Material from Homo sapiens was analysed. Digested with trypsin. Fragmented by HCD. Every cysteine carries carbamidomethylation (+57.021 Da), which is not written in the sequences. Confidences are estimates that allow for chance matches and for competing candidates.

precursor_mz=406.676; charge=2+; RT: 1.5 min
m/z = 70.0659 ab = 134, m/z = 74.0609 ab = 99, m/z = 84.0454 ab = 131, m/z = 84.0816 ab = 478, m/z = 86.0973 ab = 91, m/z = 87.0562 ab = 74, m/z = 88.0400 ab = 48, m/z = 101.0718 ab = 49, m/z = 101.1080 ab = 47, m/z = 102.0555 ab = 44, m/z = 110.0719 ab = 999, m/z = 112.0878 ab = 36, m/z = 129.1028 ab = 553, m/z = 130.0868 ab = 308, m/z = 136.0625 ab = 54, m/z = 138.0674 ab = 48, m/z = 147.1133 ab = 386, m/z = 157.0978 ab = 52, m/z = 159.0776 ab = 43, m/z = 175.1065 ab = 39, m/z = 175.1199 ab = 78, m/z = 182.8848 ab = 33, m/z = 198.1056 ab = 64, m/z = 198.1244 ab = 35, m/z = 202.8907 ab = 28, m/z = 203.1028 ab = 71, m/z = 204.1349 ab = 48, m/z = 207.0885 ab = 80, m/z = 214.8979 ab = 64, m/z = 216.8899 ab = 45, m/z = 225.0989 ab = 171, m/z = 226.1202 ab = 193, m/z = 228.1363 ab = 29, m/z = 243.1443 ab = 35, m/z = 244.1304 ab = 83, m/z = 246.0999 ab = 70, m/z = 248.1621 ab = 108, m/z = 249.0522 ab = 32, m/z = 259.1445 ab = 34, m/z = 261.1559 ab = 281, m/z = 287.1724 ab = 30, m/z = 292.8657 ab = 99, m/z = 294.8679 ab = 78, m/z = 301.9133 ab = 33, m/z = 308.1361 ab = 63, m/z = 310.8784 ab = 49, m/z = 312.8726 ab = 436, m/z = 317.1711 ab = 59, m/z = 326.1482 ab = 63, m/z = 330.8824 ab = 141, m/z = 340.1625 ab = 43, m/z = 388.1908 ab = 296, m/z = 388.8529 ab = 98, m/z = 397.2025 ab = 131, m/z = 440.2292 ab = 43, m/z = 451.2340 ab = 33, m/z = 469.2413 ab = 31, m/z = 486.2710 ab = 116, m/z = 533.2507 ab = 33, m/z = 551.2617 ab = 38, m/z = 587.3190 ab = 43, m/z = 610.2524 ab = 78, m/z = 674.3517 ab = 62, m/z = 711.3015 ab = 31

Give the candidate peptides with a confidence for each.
{"TTSCDTK": "good, 90%"}

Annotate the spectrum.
{"74.06": "a1", "84.08": "immonium K-NH3", "88.04": "immonium D", "101.11": "immonium K", "129.10": "y1-H2O", "130.09": "y1-NH3", "147.11": "y1", "175.11": "a2", "203.10": "b2", "248.16": "y2", "610.25": "y5", "711.30": "y6"}
Likely co-fragmented peptide: HSTPQNK, 2+, precursor 406.21. Ions: b2 225.10, y2 261.16, b3 326.15, y4 486.27, b5 551.26, y5 587.32, y6 674.35